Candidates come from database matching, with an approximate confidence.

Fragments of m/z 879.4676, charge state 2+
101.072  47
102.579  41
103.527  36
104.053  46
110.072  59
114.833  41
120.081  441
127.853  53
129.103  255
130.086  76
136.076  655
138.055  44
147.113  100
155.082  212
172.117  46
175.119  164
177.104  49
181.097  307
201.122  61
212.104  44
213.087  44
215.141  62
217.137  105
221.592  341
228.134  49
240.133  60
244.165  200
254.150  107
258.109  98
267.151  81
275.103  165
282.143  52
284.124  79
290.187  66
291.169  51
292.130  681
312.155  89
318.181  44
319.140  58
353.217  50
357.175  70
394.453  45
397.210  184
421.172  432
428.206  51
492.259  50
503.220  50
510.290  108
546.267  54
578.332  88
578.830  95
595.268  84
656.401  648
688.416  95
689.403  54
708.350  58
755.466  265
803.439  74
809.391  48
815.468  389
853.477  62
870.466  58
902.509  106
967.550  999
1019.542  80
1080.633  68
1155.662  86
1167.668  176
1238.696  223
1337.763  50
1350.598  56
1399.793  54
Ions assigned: 101.072 [Q immonium] | 129.103 [y1-H2O+] | 130.086 [y1-NH3+] | 136.076 [Y immonium] | 147.113 [y1+] | 201.122 [internal-SL] | 213.087 [internal-PD] | 258.109 [internal-QE] | 275.103 [b2-NH3+] | 284.124 [internal-PAD] | 292.130 [b2+] | 312.155 [internal-PDV] | 357.175 [internal-QEV] | 397.210 [internal-PADL] | 421.172 [b3+] | 503.220 [b4-NH3+] | 510.290 [internal-PADLL] | 656.401 [y6+] | 755.466 [y7+] | 853.477 [y8-NH3+] | 870.466 [precursor-H2O++] | 967.550 [y9+] | 1080.633 [y10+] | 1167.668 [y11+] | 1238.696 [y12+] | 1337.763 [y13+]
Leading candidate: YQEVASLPDVPADLLK
Match confidence: 0.99
Mods: none
Monoisotopic mass: 1756.9247 Da
Precursor mass error: -2.3 ppm
Explained intensity: 56%
Bond coverage: 9 of 15
Taxon: Homo sapiens
Observed mass: 1756.921 Da

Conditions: The biological material was derived from Homo sapiens. The sample: material: liver tissue; method: LC-MS/MS, Q Exactive HF. These are HCD spectra.